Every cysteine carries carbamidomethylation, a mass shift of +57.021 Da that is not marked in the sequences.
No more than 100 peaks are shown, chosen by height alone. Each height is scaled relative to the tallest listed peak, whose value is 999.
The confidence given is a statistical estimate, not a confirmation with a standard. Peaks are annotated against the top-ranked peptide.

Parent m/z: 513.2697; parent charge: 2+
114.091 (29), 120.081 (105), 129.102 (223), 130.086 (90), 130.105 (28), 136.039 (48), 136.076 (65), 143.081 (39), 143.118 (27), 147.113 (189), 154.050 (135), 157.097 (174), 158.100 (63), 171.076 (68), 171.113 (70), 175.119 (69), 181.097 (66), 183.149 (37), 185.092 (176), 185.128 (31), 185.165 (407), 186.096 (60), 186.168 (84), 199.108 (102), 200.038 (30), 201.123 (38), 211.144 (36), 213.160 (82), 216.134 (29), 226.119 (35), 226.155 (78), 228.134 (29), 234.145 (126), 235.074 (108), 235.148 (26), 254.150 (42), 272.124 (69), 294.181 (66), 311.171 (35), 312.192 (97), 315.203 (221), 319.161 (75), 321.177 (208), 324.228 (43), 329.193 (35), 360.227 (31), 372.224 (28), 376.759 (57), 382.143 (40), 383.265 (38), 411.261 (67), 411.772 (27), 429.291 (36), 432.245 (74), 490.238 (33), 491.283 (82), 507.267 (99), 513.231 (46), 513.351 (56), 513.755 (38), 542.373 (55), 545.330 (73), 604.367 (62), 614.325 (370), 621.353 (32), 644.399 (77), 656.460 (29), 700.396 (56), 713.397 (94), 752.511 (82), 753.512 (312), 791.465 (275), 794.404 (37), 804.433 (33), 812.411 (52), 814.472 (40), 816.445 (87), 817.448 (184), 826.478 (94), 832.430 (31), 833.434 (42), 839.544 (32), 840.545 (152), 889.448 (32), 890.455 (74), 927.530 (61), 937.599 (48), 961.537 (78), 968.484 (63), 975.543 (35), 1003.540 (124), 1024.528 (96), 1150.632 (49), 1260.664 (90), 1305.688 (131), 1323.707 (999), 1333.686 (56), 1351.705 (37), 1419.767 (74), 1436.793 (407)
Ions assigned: y1+ +K at 147.113, y3+ +GD at 319.161, y4+ +I at 432.245, y5+ +I at 545.330, y6+ +V at 644.399, y7+ +F at 791.465, b2+ +SM[+15.9949] at 235.074, b3+ +F at 382.143, y1-H2O+ at 129.102, y1-NH3+ at 130.086, b2-CH4SO+ at 171.076, imm F at 120.081, y1-H2O+ M+1 at 130.105
Leading candidate: SM[+15.9949]FVIIGDK
P(correct): 90%
Other candidates: none
Theoretical neutral mass: 1024.5263 Da
Bond coverage: 6 of 8
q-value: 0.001
Neutral mass: 1024.525 Da

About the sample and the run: The sample was obtained from Nicotiana benthamiana. Conditions of this sample: material: leaf nuclear fractions and isolated Cajal bodies; extract: fluorescence-activated sorted nuclei and particles, crosslink reversed; method: label-free, Orbitrap Exploris 480, top20 HCD; pooled peak list. Enzymatic digestion was performed using trypsin. Charge deconvolution was applied to those fragments whose charge was readable.